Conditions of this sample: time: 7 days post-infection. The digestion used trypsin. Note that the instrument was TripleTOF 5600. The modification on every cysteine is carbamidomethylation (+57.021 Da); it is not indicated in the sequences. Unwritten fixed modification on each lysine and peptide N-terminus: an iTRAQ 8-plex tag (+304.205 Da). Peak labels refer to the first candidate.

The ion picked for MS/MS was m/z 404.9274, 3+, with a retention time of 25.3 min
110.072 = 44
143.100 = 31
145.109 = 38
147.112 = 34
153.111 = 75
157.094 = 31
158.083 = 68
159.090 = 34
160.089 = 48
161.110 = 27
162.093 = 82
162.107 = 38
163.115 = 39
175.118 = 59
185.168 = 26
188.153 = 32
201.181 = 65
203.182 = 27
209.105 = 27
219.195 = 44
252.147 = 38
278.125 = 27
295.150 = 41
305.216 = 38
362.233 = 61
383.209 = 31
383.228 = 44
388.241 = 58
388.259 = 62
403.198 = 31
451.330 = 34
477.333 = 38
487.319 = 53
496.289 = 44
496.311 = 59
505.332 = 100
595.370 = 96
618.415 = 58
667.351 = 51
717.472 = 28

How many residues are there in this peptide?
It contains 8 residues.

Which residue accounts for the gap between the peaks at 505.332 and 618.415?
Subtraction gives 113.083, which matches the residue mass of leucine or isoleucine (L/I) (113.084).

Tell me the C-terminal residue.
R = arginine.

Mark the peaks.
505.33  b2
595.37  y5
175.12  y1
618.42  b3
487.32  b2-H2O
110.07  H immonium
496.29  y4
295.15  y2-NH3
477.33  a2
383.21  y3
717.47  b4

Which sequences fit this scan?
TVLVIAHR
P(correct): 99%

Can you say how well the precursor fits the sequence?
The theoretical m/z is 404.9292, which gives an error of -4.4 ppm.

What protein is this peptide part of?
ABC-type glutathione-S-conjugate transporter (A0ABI7XJG9), residues 1601 to 1608; it is shared, with other genes numbering 8.

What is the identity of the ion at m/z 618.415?
The peak at m/z 618.415 belongs to b3, i.e. the first 3 residues (TVL), charge 1+.